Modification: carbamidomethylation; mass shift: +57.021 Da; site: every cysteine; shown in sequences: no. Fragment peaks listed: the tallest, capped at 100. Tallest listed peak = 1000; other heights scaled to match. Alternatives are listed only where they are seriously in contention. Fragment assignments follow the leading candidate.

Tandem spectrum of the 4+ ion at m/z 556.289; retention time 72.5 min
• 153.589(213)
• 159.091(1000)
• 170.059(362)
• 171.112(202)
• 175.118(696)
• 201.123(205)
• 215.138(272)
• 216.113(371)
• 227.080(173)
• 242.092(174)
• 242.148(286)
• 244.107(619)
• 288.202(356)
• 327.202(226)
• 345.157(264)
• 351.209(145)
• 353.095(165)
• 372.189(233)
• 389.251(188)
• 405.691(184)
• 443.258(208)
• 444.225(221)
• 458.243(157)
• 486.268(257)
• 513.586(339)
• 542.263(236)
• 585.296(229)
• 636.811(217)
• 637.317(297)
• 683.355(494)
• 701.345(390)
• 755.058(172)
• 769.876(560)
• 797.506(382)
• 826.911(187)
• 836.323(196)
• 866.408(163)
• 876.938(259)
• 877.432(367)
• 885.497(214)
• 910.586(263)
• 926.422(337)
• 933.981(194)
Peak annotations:
m/z 175.118: y1 +R
m/z 288.202: y2 +L
m/z 636.811: y10++
m/z 701.345: y11++ +E
m/z 769.876: y12++ +H
m/z 513.586: y12+++
m/z 876.938: y14++ +TL
m/z 171.112: b2 +LG
m/z 683.355: b17+++
m/z 458.243: int(GWLT)
m/z 159.091: imm(W)
m/z 637.317: y10++ isotope
Best candidate: LGWLTLHEQMPERVDELR, probability 90%
PTMs: none; Formula: C98H156N28O29S; Calculated mass: 2221.1314 Da; Share of listed intensity explained: 39%; Bonds covered: 7 of 17; From protein: Glucose-6-phosphate isomerase (NITMOv2_0275, A0A0K2G769); Position in protein: 52-69; Species: Nitrospira moscoviensis; Precursor neutral mass: 2221.127 Da; Stretches of unproven order: L1-G2, W3-L4, T5-L6, Q9-E16

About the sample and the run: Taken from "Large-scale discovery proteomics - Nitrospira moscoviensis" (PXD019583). The sample analysed here came from Nitrospira moscoviensis. The sample: run type: fraction series; strain: M-1; genome: NZ_CP011801.1; material: cells; medium: NOB mineral salts medium with nitrite; setting: membrane bioreactor, steady state; extract: soluble protein fraction, high pH reversed-phase fractionated; fraction: high pH fraction 8. Cleavage enzyme: trypsin. Data were collected on Q Exactive.